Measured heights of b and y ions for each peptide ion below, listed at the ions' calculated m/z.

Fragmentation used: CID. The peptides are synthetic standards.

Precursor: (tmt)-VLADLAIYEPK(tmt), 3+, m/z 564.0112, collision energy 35
[237.168, 50] y2^2
[301.689, 10] y3^2
[376.276, 50] y1
[383.221, 100] y4^2
[439.763, 40] y5^2
[473.328, 999] y2
[475.281, 20] y6^2
[513.360, 10] b3
[531.823, 10] y7^2
[602.371, 150] y3
[741.471, 20] b5
[765.434, 170] y4
[812.508, 170] b6
[925.592, 310] b7
[1088.655, 20] b8
[1217.698, 30] b9

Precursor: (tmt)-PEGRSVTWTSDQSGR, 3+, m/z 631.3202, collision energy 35
[335.198, 50] b4^2
[378.714, 20] b5^2
[428.248, 30] b6^2
[447.231, 320] y4
[456.266, 140] b2
[478.772, 30] b7^2
[513.287, 20] b3
[562.258, 30] y5
[571.811, 20] b8^2
[649.290, 70] y6
[665.851, 30] b10^2
[718.847, 270] y13^2
[723.365, 999] b11^2
[750.338, 100] y7
[783.369, 10] y14^2
[787.394, 100] b12^2
[830.910, 50] b13^2
[859.421, 130] b14^2
[936.417, 60] y8
[1037.465, 30] y9
[1136.533, 10] y10
[1223.565, 20] y11

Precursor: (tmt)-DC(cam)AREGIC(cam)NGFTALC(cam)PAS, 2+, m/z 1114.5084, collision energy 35
[345.197, 80] b1
[434.170, 60] y4
[505.228, 20] b2
[681.808, 30] b10^2
[719.339, 30] y7
[732.366, 40] b4
[755.342, 90] b11^2
[805.866, 140] b12^2
[826.880, 20] y15^2
[841.385, 460] b13^2
[861.409, 80] b5
[862.398, 50] y16^2
[866.408, 20] y8
[897.927, 330] b14^2
[918.430, 20] b6
[923.429, 60] y9
[942.414, 30] y17^2
[977.942, 999] b15^2
[1026.469, 110] b16^2
[1031.514, 100] b7
[1037.472, 30] y10
[1061.987, 390] b17^2
[1191.545, 20] b8
[1197.503, 10] y11
[1305.588, 90] b9
[1310.587, 10] y12
[1362.609, 30] b10
[1367.608, 10] y13
[1509.678, 70] b11
[1610.725, 50] b12
[1652.752, 20] y15
[1681.762, 70] b13
[1794.846, 150] b14
[1883.820, 80] y17
[1954.877, 30] b15

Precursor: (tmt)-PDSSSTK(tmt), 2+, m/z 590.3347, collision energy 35
[327.223, 20] b1
[369.713, 50] y5^2
[376.276, 200] y1
[427.227, 70] y6^2
[442.250, 999] b2
[477.323, 180] y2
[529.282, 130] b3
[564.355, 130] y3
[616.314, 60] b4
[651.387, 120] y4
[703.346, 40] b5
[738.419, 959] y5
[804.394, 90] b6
[853.446, 80] y6

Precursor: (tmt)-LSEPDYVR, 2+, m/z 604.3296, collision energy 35
[175.119, 40] y1
[343.254, 90] b1
[430.286, 70] b2
[437.251, 849] y3
[559.329, 410] b3
[649.330, 420] y5
[771.409, 999] b5
[778.373, 30] y6
[865.405, 180] y7
[934.472, 180] b6
[1033.540, 140] b7

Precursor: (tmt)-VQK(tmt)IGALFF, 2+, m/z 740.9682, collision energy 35
[313.155, 30] y2
[329.239, 50] b1
[457.297, 30] b2
[464.323, 90] b4^2
[492.834, 160] b5^2
[528.352, 579] b6^2
[576.853, 40] y8^2
[584.895, 999] b7^2
[658.429, 749] b8^2
[667.381, 140] y6
[814.555, 40] b3
[927.639, 30] b4
[984.661, 20] b5
[1024.639, 40] y7
[1055.698, 30] b6
[1152.698, 70] y8
[1168.782, 30] b7